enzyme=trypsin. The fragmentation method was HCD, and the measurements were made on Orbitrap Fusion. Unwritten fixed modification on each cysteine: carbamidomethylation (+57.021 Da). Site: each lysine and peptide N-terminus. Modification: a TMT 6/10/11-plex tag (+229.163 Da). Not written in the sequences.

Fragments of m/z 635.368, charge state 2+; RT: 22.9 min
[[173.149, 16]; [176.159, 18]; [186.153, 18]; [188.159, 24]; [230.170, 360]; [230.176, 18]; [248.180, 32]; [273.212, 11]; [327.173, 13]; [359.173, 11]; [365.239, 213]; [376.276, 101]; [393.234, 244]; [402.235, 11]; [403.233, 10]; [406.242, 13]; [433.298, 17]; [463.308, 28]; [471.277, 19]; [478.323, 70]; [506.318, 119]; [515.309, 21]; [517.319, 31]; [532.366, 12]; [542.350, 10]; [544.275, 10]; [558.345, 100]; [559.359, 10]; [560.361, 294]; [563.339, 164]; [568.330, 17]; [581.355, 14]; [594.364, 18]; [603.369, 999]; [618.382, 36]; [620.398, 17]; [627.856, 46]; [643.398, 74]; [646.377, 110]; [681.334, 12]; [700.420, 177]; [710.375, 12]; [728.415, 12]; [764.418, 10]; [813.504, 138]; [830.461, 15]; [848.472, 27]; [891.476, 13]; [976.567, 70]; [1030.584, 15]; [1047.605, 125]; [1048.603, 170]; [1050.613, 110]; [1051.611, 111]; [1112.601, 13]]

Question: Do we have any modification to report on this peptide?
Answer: Yes. Reportable: oxidation on M4.

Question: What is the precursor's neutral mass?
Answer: Computed: 1268.721 Da. Method: (m/z − 1.00728) × 2.

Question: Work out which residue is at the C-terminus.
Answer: That is lysine (K).

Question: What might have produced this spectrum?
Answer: YLGM[Oxidation]PSK, 0.99

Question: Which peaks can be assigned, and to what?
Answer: 230.17 -> tag ion; 365.24 -> a1; 376.28 -> y1; 393.23 -> b1; 463.31 -> y2; 478.32 -> a2; 506.32 -> b2; 542.35 -> y3-H2O; 560.36 -> y3; 563.34 -> b3; 603.37 -> precursor-CH4SO++; 643.40 -> y4-CH4SO; 646.38 -> b4-CH4SO; 700.42 -> y5-CH4SO; 710.38 -> b4; 764.42 -> y5; 813.50 -> y6-CH4SO; 830.46 -> b6-CH4SO

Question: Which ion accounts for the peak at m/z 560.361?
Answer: That peak, m/z 560.361, is y3: the last 3 residues (PSK), charge 1+.

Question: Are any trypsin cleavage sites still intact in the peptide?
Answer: Zero missed sites.

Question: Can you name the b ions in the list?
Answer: b1, b2, b3 and b4.

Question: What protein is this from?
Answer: Inactive dipeptidyl peptidase 10 (Dpp10, Q6Q629), residues 691 to 697.